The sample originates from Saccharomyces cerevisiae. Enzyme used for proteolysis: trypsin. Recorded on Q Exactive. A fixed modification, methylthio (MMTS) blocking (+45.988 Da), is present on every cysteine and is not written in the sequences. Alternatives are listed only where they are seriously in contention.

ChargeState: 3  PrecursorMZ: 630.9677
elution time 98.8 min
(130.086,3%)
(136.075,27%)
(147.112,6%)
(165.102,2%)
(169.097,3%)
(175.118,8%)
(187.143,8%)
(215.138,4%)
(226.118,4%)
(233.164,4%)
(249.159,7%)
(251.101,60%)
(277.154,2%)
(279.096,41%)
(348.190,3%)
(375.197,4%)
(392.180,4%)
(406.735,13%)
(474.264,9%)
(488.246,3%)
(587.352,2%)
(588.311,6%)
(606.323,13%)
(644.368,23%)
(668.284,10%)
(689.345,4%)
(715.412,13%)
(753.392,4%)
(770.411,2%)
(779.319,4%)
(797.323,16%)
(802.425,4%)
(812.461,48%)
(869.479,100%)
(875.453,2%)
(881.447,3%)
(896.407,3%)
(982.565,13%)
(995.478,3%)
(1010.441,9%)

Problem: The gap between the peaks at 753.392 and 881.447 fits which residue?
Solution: The residue mass of glutamine (Q) is 128.059, which matches the gap of 128.055.

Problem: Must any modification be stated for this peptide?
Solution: No, none.

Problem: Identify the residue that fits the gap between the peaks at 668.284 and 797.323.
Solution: The residue matching the gap of 129.039 is glutamate (E), residue mass 129.043.

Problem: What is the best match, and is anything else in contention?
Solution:
1. KYNSLFQNVENDYEK [99%]

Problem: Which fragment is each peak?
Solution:
* 136.075 = Imm-Y
* 797.323 = y6
* 606.323 = b5
* 668.284 = y5
* 1010.441 = y8
* 147.112 = y1
* 588.311 = b5-H2O
* 753.392 = b6
* 779.319 = y6-H2O
* 995.478 = b8
* 881.447 = b7
* 348.190 = int SLF
* 130.086 = y1-NH3
* 896.407 = y7
Probably co-isolated: DYIGPAGLVAER, 2+, precursor 630.83. Ions: y1 175.118, b2 279.096, y3 375.197, b3 392.180, y4 474.264, y5 587.352, y6 644.368, y7 715.412, y8 812.461, y9 869.479, y10 982.565